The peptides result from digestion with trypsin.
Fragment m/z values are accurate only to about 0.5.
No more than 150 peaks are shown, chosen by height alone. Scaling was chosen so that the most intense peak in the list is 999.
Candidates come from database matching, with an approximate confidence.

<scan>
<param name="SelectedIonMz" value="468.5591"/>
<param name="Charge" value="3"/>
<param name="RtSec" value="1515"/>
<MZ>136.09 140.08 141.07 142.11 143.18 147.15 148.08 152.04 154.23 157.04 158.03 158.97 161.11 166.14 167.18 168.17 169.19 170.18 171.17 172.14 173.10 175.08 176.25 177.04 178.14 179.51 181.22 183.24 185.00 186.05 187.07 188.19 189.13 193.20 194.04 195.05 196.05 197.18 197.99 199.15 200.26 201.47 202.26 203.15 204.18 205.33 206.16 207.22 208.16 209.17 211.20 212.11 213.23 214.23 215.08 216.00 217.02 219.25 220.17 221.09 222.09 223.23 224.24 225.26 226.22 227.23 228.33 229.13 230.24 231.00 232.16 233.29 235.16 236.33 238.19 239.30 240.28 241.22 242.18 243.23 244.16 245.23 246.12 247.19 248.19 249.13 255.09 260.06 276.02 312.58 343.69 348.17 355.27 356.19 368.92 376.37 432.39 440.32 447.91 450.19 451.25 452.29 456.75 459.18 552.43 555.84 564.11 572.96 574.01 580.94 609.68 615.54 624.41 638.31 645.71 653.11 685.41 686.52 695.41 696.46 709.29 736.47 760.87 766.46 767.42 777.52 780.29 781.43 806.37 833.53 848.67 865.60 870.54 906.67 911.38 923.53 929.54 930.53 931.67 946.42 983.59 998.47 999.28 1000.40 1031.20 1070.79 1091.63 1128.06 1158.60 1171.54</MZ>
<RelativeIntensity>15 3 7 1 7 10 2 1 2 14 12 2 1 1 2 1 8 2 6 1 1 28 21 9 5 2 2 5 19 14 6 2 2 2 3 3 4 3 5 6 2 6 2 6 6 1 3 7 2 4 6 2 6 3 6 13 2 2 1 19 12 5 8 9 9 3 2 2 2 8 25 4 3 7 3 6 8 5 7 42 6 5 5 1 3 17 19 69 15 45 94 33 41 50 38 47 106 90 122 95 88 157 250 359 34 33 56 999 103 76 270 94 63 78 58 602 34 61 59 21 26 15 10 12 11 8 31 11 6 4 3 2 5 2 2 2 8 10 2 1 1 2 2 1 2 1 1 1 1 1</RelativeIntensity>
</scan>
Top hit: VC[Carbamidomethyl]SQYAAYGKEK (confident)
Cleavages seen: 5 of 11
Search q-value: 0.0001
Observed mass: 1402.655 Da
Stretches of unproven order: S3-Y5, Y8-K12
Annotated peaks: 572.96 (y10^2) | 653.11 (y11^2) | 638.31 (b5) | 260.06 (b2) | 624.41 (y5) | 695.41 (y6) | 355.27 (b6^2) | 348.17 (y6^2) | 555.84 (b10-H2O^2) | 780.29 (b7) | 709.29 (b6) | 232.16 (a2) | 696.46 (y6 M+1) | 781.43 (b7 M+1)